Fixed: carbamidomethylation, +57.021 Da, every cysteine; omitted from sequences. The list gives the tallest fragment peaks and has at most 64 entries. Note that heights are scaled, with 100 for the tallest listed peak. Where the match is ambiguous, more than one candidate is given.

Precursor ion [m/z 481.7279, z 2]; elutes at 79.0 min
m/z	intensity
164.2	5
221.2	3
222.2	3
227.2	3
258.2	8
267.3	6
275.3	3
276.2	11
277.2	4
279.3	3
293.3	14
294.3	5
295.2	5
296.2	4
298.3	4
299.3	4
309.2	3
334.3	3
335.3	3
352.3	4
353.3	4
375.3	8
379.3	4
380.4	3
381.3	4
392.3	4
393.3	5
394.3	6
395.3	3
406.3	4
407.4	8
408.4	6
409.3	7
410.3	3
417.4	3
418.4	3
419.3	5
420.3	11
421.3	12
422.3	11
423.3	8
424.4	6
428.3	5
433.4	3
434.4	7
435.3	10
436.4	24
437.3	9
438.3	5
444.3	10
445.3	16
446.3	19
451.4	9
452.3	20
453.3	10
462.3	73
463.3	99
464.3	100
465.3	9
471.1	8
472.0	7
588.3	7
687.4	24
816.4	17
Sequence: IIDDMVEQ (confidence 85%)
Protein: Mucin-7 (MUC7, Q8TAX7)
Residues: 370-377
Order not fixed by the main ion series: D3-M5
Peak identities: 227.2 b2, 258.2 y2-H2O, 276.2 y2, 375.3 y3, 588.3 b5, 687.4 b6, 816.4 b7

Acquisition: organism=Homo sapiens. Recorded for this sample: material: carotid atherosclerotic plaque tissue; clinical group: carotid atherosclerosis; method: SDS-PAGE in-gel tryptic digest, label-free LC-MS/MS; fraction: gel band 15. Protein digestion was performed with trypsin. Peptides were fragmented with CID. Fragment masses are of low resolution, good to about 0.5 m/z.